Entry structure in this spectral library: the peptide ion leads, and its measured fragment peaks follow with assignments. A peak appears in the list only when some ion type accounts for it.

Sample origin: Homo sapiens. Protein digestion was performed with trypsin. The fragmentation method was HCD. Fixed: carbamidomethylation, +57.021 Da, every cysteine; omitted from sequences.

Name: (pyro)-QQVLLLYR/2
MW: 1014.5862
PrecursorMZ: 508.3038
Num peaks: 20
136.077 2 Imm-Y
158.093 2 y1-NH3
175.120 23 y1
185.166 6 int VL-CO
199.182 3 int LL-CO
212.105 9 a2
213.162 3 int VL
227.177 3 int LL
240.099 48 b2
311.174 30 a3
321.159 13 b3-H2O
338.184 41 y2
339.168 85 b3
424.257 14 a4
451.269 93 y3
452.256 37 b4
499.302 3 precursor-H2O++
564.354 100 y4
677.439 67 y5
776.509 27 y6
Probability correct: 99%

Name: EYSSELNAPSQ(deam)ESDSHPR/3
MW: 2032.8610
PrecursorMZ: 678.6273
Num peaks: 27
102.055 26 a1
110.071 35 Imm-H
136.075 50 Imm-Y
169.097 7 int AP
175.118 24 y1
185.092 7 int PS
199.071 26 int SE-H2O
217.082 23 int SE
228.134 12 int LN
265.118 60 a2
272.171 42 y2
275.101 11 b2-H2O
286.104 6 int SSE-H2O
293.112 8 b2
299.171 21 int LNA
304.113 8 int SSE
362.133 8 b3-H2O
496.262 20 y4
522.221 10 y9++
570.747 100 y10++
606.268 24 y11++
663.278 9 y12++
698.323 26 y6
719.828 12 y13++
827.357 28 y7
1043.428 11 y9
1140.496 60 y10
Probability correct: 99%

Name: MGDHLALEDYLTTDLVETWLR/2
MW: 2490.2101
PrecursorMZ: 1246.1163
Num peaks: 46
110.072 62 Imm-H
136.076 8 Imm-Y
175.120 35 y1
223.157 15 int HL-CO
225.099 13 int DH-CO
251.151 21 int HL
253.094 13 int DH
288.203 13 y2
310.116 14 int GDH
322.187 4 int HLA
413.162 29 a4
423.200 11 int GDHL
441.157 41 b4
474.285 29 y3
526.247 48 a5
536.231 9 b5-H2O
554.241 100 b5
575.331 62 y4
597.284 15 a6
607.262 9 b6-H2O
625.279 90 b6
704.374 53 y5
710.366 12 a7
720.353 8 b7-H2O
738.364 75 b7
803.444 22 y6
867.405 51 b8
916.528 47 y7
982.433 48 b9
1031.557 23 y8
1094.572 4 y18++
1132.611 31 y9
1145.497 37 b10
1233.654 53 y10
1237.607 14 precursor-NH3++
1258.590 30 b11
1346.731 32 y11
1359.622 10 b12
1509.807 30 y12
1575.701 8 b14
1624.828 30 y13
1753.863 21 y14
1787.859 9 b16
1788.849 11 b16 M+1
1866.968 15 y15
1937.997 18 y16
Probability correct: 99%

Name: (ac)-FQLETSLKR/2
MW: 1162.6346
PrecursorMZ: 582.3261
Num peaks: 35
120.081 29 Imm-F
162.092 39 a1
175.120 20 y1
190.087 43 b1
201.124 3 int SL
214.156 6 int QL-CO
215.140 1 int LE-CO
225.124 3 int LE-H2O
242.151 7 int QL
243.134 3 int LE
286.187 1 y2-NH3
290.150 5 a2
302.694 1 y5++
303.216 5 y2
318.146 69 b2
358.211 4 y6-H2O++
367.214 3 y6++
414.203 1 b3-NH3
416.301 6 y3
423.757 9 y7++
431.231 10 b3
478.781 31 y8-H2O++
479.276 42 y8-NH3++
487.787 12 y8++
503.332 14 y4
560.271 3 b4
573.815 10 precursor-NH3++
604.380 50 y5
715.414 8 y6-H2O
733.423 100 y6
828.501 3 y7-H2O
829.485 4 y7-NH3
846.507 99 y7
957.543 16 y8-NH3
974.564 17 y8
Probability correct: 99%